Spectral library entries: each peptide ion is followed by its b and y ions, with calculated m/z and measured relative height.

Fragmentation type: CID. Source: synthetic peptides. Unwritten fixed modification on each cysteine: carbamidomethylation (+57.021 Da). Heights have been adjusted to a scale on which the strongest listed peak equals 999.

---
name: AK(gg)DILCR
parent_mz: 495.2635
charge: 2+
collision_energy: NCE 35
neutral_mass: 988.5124
peaks:
  - [175.119, 60, "y(1)"]
  - [271.650, 180, "b(4)²⁺"]
  - [314.182, 180, "b(2)"]
  - [335.150, 240, "y(2)"]
  - [408.208, 10, "b(6)²⁺"]
  - [429.209, 140, "b(3)"]
  - [448.234, 260, "y(3)"]
  - [459.745, 200, "y(6)²⁺"]
  - [542.293, 100, "b(4)"]
  - [561.318, 200, "y(4)"]
  - [655.377, 100, "b(5)"]
  - [676.345, 999, "y(5)"]
  - [815.408, 80, "b(6)"]

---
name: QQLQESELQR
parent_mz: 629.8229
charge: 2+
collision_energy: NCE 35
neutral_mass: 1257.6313
peaks:
  - [257.124, 70, "b(2)"]
  - [303.178, 250, "y(2)"]
  - [370.208, 110, "b(3)"]
  - [381.193, 10, "y(6)²⁺"]
  - [416.262, 470, "y(3)"]
  - [445.222, 80, "y(7)²⁺"]
  - [498.267, 30, "b(4)"]
  - [501.764, 210, "y(8)²⁺"]
  - [545.304, 280, "y(4)"]
  - [565.794, 250, "y(9)²⁺"]
  - [632.336, 20, "y(5)"]
  - [714.342, 20, "b(6)"]
  - [761.379, 999, "y(6)"]
  - [843.384, 20, "b(7)"]
  - [889.437, 430, "y(7)"]
  - [956.468, 20, "b(8)"]
  - [1002.521, 320, "y(8)"]
  - [1084.527, 40, "b(9)"]

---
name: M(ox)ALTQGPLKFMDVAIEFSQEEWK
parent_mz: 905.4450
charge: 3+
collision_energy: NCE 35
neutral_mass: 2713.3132
peaks:
  - [333.192, 170, "y(2)"]
  - [360.172, 85, "y(5)²⁺"]
  - [462.235, 170, "y(3)"]
  - [477.222, 42, "y(7)²⁺"]
  - [478.765, 42, "b(9)²⁺"]
  - [541.743, 42, "y(8)²⁺"]
  - [552.299, 42, "b(10)²⁺"]
  - [561.270, 21, "b(5)"]
  - [591.277, 255, "y(4)"]
  - [618.292, 42, "b(6)"]
  - [633.804, 64, "y(10)²⁺"]
  - [675.333, 170, "b(12)²⁺"]
  - [683.338, 106, "y(11)²⁺"]
  - [715.344, 85, "b(7)"]
  - [719.336, 404, "y(5)"]
  - [724.867, 298, "b(13)²⁺"]
  - [740.851, 106, "y(12)²⁺"]
  - [760.386, 617, "b(14)²⁺"]
  - [806.368, 723, "y(6)"]
  - [816.928, 574, "b(15)²⁺"]
  - [828.428, 106, "b(8)"]
  - [879.906, 213, "y(14)²⁺"]
  - [881.449, 999, "b(16)²⁺"]
  - [943.953, 191, "y(15)²⁺"]
  - [953.436, 829, "y(7)"]
  - [954.984, 617, "b(17)²⁺"]
  - [956.523, 149, "b(9)"]
  - [998.500, 128, "b(18)²⁺"]
  - [1000.495, 64, "y(16)²⁺"]
  - [1049.022, 64, "y(17)²⁺"]
  - [1062.529, 276, "b(19)²⁺"]
  - [1077.532, 106, "y(18)²⁺"]
  - [1082.479, 914, "y(8)"]
  - [1103.592, 149, "b(10)"]
  - [1127.050, 510, "b(20)²⁺"]
  - [1141.562, 42, "y(19)²⁺"]
  - [1191.571, 595, "b(21)²⁺"]
  - [1195.563, 553, "y(9)"]
  - [1248.628, 42, "y(21)²⁺"]
  - [1266.600, 446, "y(10)"]
  - [1284.146, 255, "y(22)²⁺"]
  - [1349.659, 21, "b(12)"]
  - [1365.668, 42, "y(11)"]
  - [1448.728, 64, "b(13)"]
  - [1480.695, 64, "y(12)"]
  - [1519.765, 85, "b(14)"]
  - [1632.849, 42, "b(15)"]

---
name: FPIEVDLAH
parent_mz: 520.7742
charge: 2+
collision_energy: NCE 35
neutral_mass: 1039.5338
peaks:
  - [156.077, 90, "y(1)"]
  - [227.114, 40, "y(2)"]
  - [245.128, 140, "b(2)"]
  - [340.198, 140, "y(3)"]
  - [358.213, 70, "b(3)"]
  - [398.714, 120, "y(7)²⁺"]
  - [447.240, 999, "y(8)²⁺"]
  - [455.225, 230, "y(4)"]
  - [487.255, 110, "b(4)"]
  - [554.293, 260, "y(5)"]
  - [586.324, 30, "b(5)"]
  - [683.336, 380, "y(6)"]
  - [701.350, 100, "b(6)"]
  - [796.420, 430, "y(7)"]
  - [814.435, 30, "b(7)"]
  - [885.472, 130, "b(8)"]
  - [893.473, 50, "y(8)"]

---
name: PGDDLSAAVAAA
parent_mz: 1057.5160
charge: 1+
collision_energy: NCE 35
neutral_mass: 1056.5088
peaks:
  - [385.135, 120, "b(4)"]
  - [402.235, 10, "y(5)"]
  - [498.219, 100, "b(5)"]
  - [585.251, 40, "b(6)"]
  - [656.289, 100, "b(7)"]
  - [673.388, 30, "y(8)"]
  - [727.326, 110, "b(8)"]
  - [826.394, 390, "b(9)"]
  - [897.431, 639, "b(10)"]
  - [968.468, 999, "b(11)"]

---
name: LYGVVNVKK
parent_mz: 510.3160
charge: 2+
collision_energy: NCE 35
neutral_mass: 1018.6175
peaks:
  - [147.113, 10, "y(1)"]
  - [244.663, 20, "y(4)²⁺"]
  - [275.208, 30, "y(2)"]
  - [277.155, 180, "b(2)"]
  - [334.176, 100, "b(3)"]
  - [372.242, 120, "y(7)²⁺"]
  - [374.276, 20, "y(3)"]
  - [433.245, 50, "b(4)"]
  - [453.774, 330, "y(8)²⁺"]
  - [488.319, 180, "y(4)"]
  - [532.313, 20, "b(5)"]
  - [587.388, 320, "y(5)"]
  - [646.356, 20, "b(6)"]
  - [686.456, 50, "y(6)"]
  - [743.477, 999, "y(7)"]
  - [745.424, 70, "b(7)"]
  - [873.519, 40, "b(8)"]
  - [906.541, 70, "y(8)"]

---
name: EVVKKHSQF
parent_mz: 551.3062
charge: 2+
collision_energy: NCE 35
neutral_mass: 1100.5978
peaks:
  - [166.086, 91, "y(1)"]
  - [228.644, 91, "b(4)²⁺"]
  - [229.118, 91, "b(2)"]
  - [294.145, 91, "y(2)"]
  - [328.187, 45, "b(3)"]
  - [381.177, 91, "y(3)"]
  - [387.716, 91, "y(6)²⁺"]
  - [404.737, 91, "b(7)²⁺"]
  - [437.251, 409, "y(7)²⁺"]
  - [468.767, 863, "b(8)²⁺"]
  - [486.785, 272, "y(8)²⁺"]
  - [518.236, 999, "y(4)"]
  - [584.377, 182, "b(5)"]
  - [646.331, 272, "y(5)"]
  - [721.436, 91, "b(6)"]
  - [774.426, 227, "y(6)"]
  - [808.468, 182, "b(7)"]
  - [873.494, 182, "y(7)"]
  - [936.526, 91, "b(8)"]

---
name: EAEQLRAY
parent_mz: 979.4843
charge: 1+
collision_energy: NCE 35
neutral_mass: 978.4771
peaks:
  - [409.219, 40, "y(3)"]
  - [458.188, 30, "b(4)"]
  - [522.303, 90, "y(4)"]
  - [571.272, 60, "b(5)"]
  - [650.362, 659, "y(5)"]
  - [727.373, 659, "b(6)"]
  - [779.405, 60, "y(6)"]
  - [798.410, 559, "b(7)"]
  - [850.442, 999, "y(7)"]

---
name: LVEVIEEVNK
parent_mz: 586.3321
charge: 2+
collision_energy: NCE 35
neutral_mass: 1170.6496
peaks:
  - [213.160, 260, "b(2)"]
  - [261.156, 100, "y(2)"]
  - [342.202, 250, "b(3)"]
  - [360.224, 70, "y(3)"]
  - [366.200, 30, "y(6)²⁺"]
  - [441.271, 310, "b(4)"]
  - [480.256, 90, "y(8)²⁺"]
  - [489.267, 220, "y(4)"]
  - [529.790, 20, "y(9)²⁺"]
  - [554.355, 290, "b(5)"]
  - [618.309, 500, "y(5)"]
  - [683.397, 170, "b(6)"]
  - [731.393, 639, "y(6)"]
  - [812.440, 100, "b(7)"]
  - [830.462, 390, "y(7)"]
  - [911.508, 170, "b(8)"]
  - [959.504, 999, "y(8)"]
  - [1025.551, 70, "b(9)"]
  - [1058.573, 20, "y(9)"]